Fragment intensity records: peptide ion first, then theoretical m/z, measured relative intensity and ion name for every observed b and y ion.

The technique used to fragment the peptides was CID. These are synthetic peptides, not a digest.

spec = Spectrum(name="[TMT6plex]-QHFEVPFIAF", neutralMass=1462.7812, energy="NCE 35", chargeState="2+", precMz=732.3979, msms={350.207: (2.00, "y3"), 358.229: (14.00, "b1"), 435.737: (13.00, "b5^2"), 484.264: (11.00, "b6^2"), 495.288: (2.00, "b2"), 557.798: (43.99, "b7^2"), 594.329: (37.99, "y5"), 614.340: (48.00, "b8^2"), 642.356: (4.00, "b3"), 649.858: (56.01, "b9^2"), 693.397: (3.00, "y6"), 771.399: (9.00, "b4"), 870.467: (100.00, "b5"), 1114.588: (5.00, "b7"), 1227.672: (1.00, "b8")})

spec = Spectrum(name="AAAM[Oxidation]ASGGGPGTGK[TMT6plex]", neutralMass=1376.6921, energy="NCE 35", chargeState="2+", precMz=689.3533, msms={214.119: (1.72, "b3"), 361.154: (13.79, "b4"), 376.276: (27.59, "y1"), 430.245: (8.62, "y8^2"), 432.191: (15.52, "b5"), 433.297: (100.00, "y2"), 473.761: (6.90, "y9^2"), 509.280: (6.90, "y10^2"), 519.223: (20.69, "b6"), 534.345: (31.03, "y3"), 576.245: (36.21, "b7"), 582.798: (37.94, "y11^2"), 591.366: (20.69, "y4"), 618.316: (67.24, "y12^2"), 633.266: (50.00, "b8"), 653.835: (25.85, "y13^2"), 690.288: (3.45, "b9"), 745.441: (51.71, "y6"), 787.340: (3.45, "b10"), 802.462: (43.12, "y7"), 844.362: (3.45, "b11"), 859.484: (63.77, "y8"), 945.409: (12.07, "b12"), 946.516: (86.23, "y9"), 1002.431: (3.45, "b13"), 1017.553: (18.97, "y10")})

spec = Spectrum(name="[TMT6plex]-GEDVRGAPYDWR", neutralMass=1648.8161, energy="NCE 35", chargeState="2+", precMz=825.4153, msms={361.198: (75.98, "y2"), 416.234: (3.00, "b2"), 531.261: (26.00, "b3"), 560.288: (8.00, "y9^2"), 617.802: (2.00, "y10^2"), 630.330: (1.00, "b4"), 645.320: (10.00, "b10^2"), 736.341: (3.00, "y5"), 738.359: (3.00, "b11^2"), 786.431: (7.00, "b5"), 807.378: (8.00, "y6"), 864.400: (5.00, "y7"), 914.489: (2.00, "b7"), 1119.569: (14.00, "y9"), 1174.605: (1.00, "b9"), 1234.596: (1.00, "y10"), 1289.632: (100.00, "b10"), 1475.712: (2.00, "b11")})

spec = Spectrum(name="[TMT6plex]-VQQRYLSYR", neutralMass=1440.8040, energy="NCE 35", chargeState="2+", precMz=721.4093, msms={329.239: (24.41, "b1"), 338.182: (8.14, "y2"), 371.232: (9.30, "b4^2"), 425.214: (10.47, "y3"), 429.235: (2.33, "y6^2"), 452.764: (6.98, "b5^2"), 457.297: (23.25, "b2"), 493.264: (9.30, "y7^2"), 509.306: (11.63, "b6^2"), 538.298: (15.11, "y4"), 552.822: (20.94, "b7^2"), 557.294: (10.47, "y8^2"), 585.356: (13.95, "b3"), 634.353: (67.43, "b8^2"), 701.362: (100.00, "y5"), 741.457: (22.09, "b4"), 857.463: (6.98, "y6"), 904.520: (5.81, "b5"), 985.521: (5.81, "y7"), 1017.604: (15.11, "b6"), 1104.636: (12.79, "b7"), 1113.580: (5.81, "y8"), 1267.700: (88.38, "b8")})

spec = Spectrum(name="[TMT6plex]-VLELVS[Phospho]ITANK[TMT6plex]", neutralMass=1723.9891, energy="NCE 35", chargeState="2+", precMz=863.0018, msms={329.239: (20.00, "b1"), 376.276: (100.00, "y1"), 442.323: (26.00, "b2"), 471.747: (5.00, "y6^2"), 490.319: (35.01, "y2"), 521.281: (6.00, "y7^2"), 561.356: (37.01, "y3"), 571.365: (49.00, "b3"), 577.823: (7.00, "y8^2"), 642.344: (5.00, "y9^2"), 662.403: (64.01, "y4"), 684.449: (46.00, "b4"), 698.886: (28.00, "y10^2"), 775.488: (66.02, "y5"), 783.518: (97.02, "b5"), 942.486: (31.01, "y6"), 950.516: (8.00, "b6"), 1041.554: (18.01, "y7"), 1063.600: (2.00, "b7"), 1154.638: (11.00, "y8"), 1164.648: (11.00, "b8"), 1235.685: (15.00, "b9"), 1283.681: (2.00, "y9"), 1349.728: (22.00, "b10"), 1396.765: (18.01, "y10")})

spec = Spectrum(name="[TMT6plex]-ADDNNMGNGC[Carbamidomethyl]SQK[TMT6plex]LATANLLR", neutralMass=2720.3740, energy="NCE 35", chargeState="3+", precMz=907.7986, msms={288.203: (1.72, "y2"), 301.207: (6.90, "b1"), 344.211: (1.72, "y6^2"), 379.730: (1.72, "y7^2"), 401.287: (5.17, "y3"), 416.234: (34.47, "b2"), 515.330: (6.90, "y4"), 531.261: (53.47, "b3"), 586.367: (6.90, "y5"), 614.901: (6.90, "y9^2"), 645.304: (8.62, "b4"), 678.930: (3.45, "y10^2"), 687.415: (17.24, "y6"), 722.446: (12.07, "y11^2"), 758.452: (32.76, "y7"), 759.347: (24.13, "b5"), 802.461: (8.62, "y12^2"), 830.972: (75.88, "y13^2"), 871.536: (29.32, "y8"), 887.993: (15.52, "y14^2"), 890.388: (63.77, "b6"), 916.504: (6.90, "y15^2"), 925.930: (10.35, "b13^2"), 947.409: (8.62, "b7"), 982.024: (6.90, "y16^2"), 982.472: (24.13, "b14^2"), 1017.990: (12.07, "b15^2"), 1039.046: (10.35, "y17^2"), 1061.452: (13.79, "b8"), 1068.514: (13.79, "b16^2"), 1096.067: (100.00, "y18^2"), 1104.033: (10.35, "b17^2"), 1118.473: (5.17, "b9"), 1153.581: (43.12, "y19^2"), 1161.054: (22.41, "b18^2"), 1211.094: (13.79, "y20^2"), 1217.596: (17.24, "b19^2"), 1228.794: (8.62, "y9"), 1274.138: (36.21, "b20^2"), 1278.504: (6.90, "b10"), 1443.885: (1.72, "y11"), 1493.595: (1.72, "b12"), 1660.937: (6.90, "y13")})

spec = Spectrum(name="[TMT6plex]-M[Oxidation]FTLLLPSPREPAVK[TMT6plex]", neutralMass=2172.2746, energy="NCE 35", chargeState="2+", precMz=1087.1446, msms={376.276: (8.00, "y1"), 377.206: (2.00, "b1"), 475.344: (3.00, "y2"), 513.319: (1.00, "y7^2"), 524.274: (1.00, "b2"), 546.381: (4.00, "y3"), 605.361: (2.00, "y9^2"), 625.322: (5.00, "b3"), 643.434: (18.01, "y4"), 661.903: (3.00, "y10^2"), 718.445: (1.00, "y11^2"), 738.406: (9.00, "b4"), 772.477: (1.00, "y5"), 774.987: (4.00, "y12^2"), 849.976: (2.00, "b13^2"), 851.490: (24.00, "b5"), 899.045: (6.00, "y14^2"), 899.510: (12.00, "b14^2"), 928.578: (2.00, "y6"), 964.574: (37.01, "b6"), 1025.630: (12.00, "y7"), 1112.662: (3.00, "y8"), 1148.659: (3.00, "b8"), 1209.715: (100.00, "y9"), 1322.799: (26.00, "y10"), 1401.812: (1.00, "b10"), 1435.883: (13.00, "y11"), 1530.855: (11.00, "b11"), 1548.968: (7.00, "y12"), 1650.015: (4.00, "y13"), 1698.945: (1.00, "b13"), 1797.084: (6.00, "y14"), 1798.013: (10.00, "b14")})

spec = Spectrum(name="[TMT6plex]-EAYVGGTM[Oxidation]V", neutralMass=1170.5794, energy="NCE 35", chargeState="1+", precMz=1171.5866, msms={359.213: (10.00, "b1"), 430.250: (21.00, "b2"), 480.212: (1.00, "y5"), 579.281: (3.00, "y6"), 593.313: (74.02, "b3"), 692.382: (100.00, "b4"), 742.344: (3.00, "y7"), 749.403: (37.99, "b5"), 806.425: (29.00, "b6"), 813.381: (4.00, "y8"), 907.472: (64.99, "b7"), 1054.508: (29.00, "b8")})

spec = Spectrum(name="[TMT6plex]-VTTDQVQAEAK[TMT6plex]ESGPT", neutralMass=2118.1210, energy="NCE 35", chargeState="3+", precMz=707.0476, msms={217.118: (6.00, "y2"), 274.140: (5.00, "y3"), 361.172: (4.00, "y4"), 459.758: (1.00, "y7^2"), 490.214: (4.00, "y5"), 524.280: (2.00, "y8^2"), 559.798: (3.00, "y9^2"), 623.827: (4.00, "y10^2"), 646.361: (3.00, "b4"), 673.362: (6.00, "y11^2"), 774.419: (5.00, "b5"), 815.464: (33.01, "b11^2"), 845.428: (2.00, "y14^2"), 847.472: (5.00, "y6"), 873.488: (5.00, "b6"), 879.986: (38.99, "b12^2"), 918.509: (3.00, "y7"), 923.502: (87.01, "b13^2"), 952.012: (100.00, "b14^2"), 1001.547: (4.00, "b7"), 1047.552: (2.00, "y8"), 1072.584: (1.00, "b8")})

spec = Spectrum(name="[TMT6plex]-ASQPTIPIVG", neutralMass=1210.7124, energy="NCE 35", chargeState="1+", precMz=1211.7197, msms={388.239: (2.00, "b2"), 498.329: (2.00, "y5"), 516.298: (17.00, "b3"), 613.351: (1.00, "b4"), 696.429: (9.00, "y7"), 714.398: (25.00, "b5"), 827.482: (100.00, "b6"), 924.535: (2.00, "b7"), 1037.619: (14.00, "b8"), 1136.688: (29.00, "b9")})

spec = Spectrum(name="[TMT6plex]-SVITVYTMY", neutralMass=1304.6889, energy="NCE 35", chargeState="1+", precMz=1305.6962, msms={416.271: (8.00, "b2"), 529.355: (18.01, "b3"), 577.233: (2.00, "y4"), 630.402: (30.00, "b4"), 729.471: (54.00, "b5"), 892.534: (60.01, "b6"), 993.582: (58.98, "b7"), 1124.622: (100.00, "b8")})

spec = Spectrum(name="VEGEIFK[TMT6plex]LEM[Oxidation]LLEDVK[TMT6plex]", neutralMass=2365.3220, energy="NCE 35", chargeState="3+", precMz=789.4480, msms={376.276: (33.01, "y1"), 415.182: (1.00, "b4"), 416.753: (1.00, "y5^2"), 473.295: (3.00, "y6^2"), 475.344: (12.00, "y2"), 516.800: (3.00, "b7^2"), 528.266: (1.00, "b5"), 573.342: (2.00, "b8^2"), 590.371: (23.00, "y3"), 611.334: (11.00, "y8^2"), 637.863: (4.00, "b9^2"), 675.335: (6.00, "b6"), 711.381: (16.00, "b10^2"), 719.414: (34.01, "y4"), 767.923: (100.00, "b11^2"), 824.465: (25.00, "b12^2"), 832.498: (15.00, "y5"), 846.505: (7.00, "y10^2"), 888.986: (14.00, "b13^2"), 920.039: (7.00, "y11^2"), 945.582: (6.00, "y6"), 946.500: (21.00, "b14^2"), 976.581: (2.00, "y12^2"), 996.034: (18.01, "b15^2"), 1032.593: (3.00, "b7"), 1041.102: (1.00, "y13^2"), 1069.613: (4.00, "y14^2"), 1092.617: (4.00, "y7"), 1145.677: (1.00, "b8"), 1221.660: (2.00, "y8"), 1274.719: (2.00, "b9"), 1334.744: (2.00, "y9"), 1421.755: (3.00, "b10")})

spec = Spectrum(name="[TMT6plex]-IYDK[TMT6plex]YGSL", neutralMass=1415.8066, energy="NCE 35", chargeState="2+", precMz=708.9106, msms={343.254: (17.00, "b1"), 489.805: (21.00, "b4^2"), 506.318: (8.00, "b2"), 571.337: (28.00, "b5^2"), 599.847: (21.00, "b6^2"), 621.345: (100.00, "b3"), 643.363: (37.99, "b7^2"), 796.477: (87.99, "y5"), 911.504: (13.00, "y6"), 978.602: (1.00, "b4"), 1074.567: (38.99, "y7")})